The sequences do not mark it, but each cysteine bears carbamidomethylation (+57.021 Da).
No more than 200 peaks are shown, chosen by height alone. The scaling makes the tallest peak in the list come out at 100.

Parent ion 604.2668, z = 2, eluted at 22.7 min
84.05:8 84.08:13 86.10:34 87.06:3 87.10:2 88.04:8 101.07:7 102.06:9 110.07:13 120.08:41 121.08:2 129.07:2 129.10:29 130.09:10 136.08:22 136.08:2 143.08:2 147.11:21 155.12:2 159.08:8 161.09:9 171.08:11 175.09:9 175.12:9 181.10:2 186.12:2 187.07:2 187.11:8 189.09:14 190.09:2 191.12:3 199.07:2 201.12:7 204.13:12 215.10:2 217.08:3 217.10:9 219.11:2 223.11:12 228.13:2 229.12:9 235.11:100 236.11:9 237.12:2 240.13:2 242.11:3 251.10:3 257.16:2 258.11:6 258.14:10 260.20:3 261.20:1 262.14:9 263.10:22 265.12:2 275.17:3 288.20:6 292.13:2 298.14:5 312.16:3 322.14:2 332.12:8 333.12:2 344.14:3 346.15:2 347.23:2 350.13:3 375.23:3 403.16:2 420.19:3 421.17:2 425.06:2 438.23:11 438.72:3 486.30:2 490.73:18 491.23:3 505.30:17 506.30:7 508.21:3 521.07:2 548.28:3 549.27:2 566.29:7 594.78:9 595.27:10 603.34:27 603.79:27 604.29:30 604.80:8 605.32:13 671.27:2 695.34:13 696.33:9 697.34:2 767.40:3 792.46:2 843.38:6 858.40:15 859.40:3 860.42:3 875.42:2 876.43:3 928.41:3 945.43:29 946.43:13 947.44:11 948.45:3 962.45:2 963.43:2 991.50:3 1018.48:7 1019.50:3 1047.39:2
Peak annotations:
  147.11 y1 +K
  275.17 y2 +Q
  438.23 y3 +Y
  566.29 y4 +Q
  695.34 y5 +E
  858.40 y6 +Y
  945.43 y7 +S
  263.10 b2 +DF
  350.13 b3 +S
  129.10 y1-H2O
  130.09 y1-NH3
  257.16 y2-H2O
  258.14 y2-NH3
  548.28 y4-H2O
  549.27 y4-NH3
  928.41 y7-NH3
  332.12 b3-H2O
  88.04 a1
  235.11 a2
  322.14 a3
  223.11 int. SY-CO
  251.10 int. SY
  258.11 int. EQ
  292.13 int. QY
  403.16 int. YEQ-H2O
  421.17 int. YEQ
  508.21 int. SYEQ
  84.05 immonium E-H2O
  84.08 immonium K-NH3
  101.07 immonium Q
  102.06 immonium E
  120.08 immonium F
  136.08 immonium Y
  121.08 immonium F iso1
  236.11 a2 iso1
  333.12 b3-H2O iso1
  859.40 y6 iso1
  946.43 y7 iso1
  947.44 y7 iso2
Possible peptides:
#1 DFSYEQYQK: 0.99
Calculated monoisotopic mass: 1206.5193 Da
Share of listed intensity explained: 50%
Backbone bonds with an ion: 7 of 8
Source protein: BOS complex subunit NCLN (NCLN, Q969V3)
Protein positions: 91-99
Measured neutral mass: 1206.519 Da
Order not shown by the fragments: D1-F2

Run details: Sample source (organism): Homo sapiens. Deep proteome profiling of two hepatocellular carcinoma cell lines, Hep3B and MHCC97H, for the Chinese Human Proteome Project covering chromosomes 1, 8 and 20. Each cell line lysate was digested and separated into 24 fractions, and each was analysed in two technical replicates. Recorded for this sample: run type: fraction series; strain: Hep3B; material: cells; health: hepatocellular carcinoma; method: Q Exactive, data-dependent LC-MS/MS; fraction: fraction 19. Fragmentation | HCD.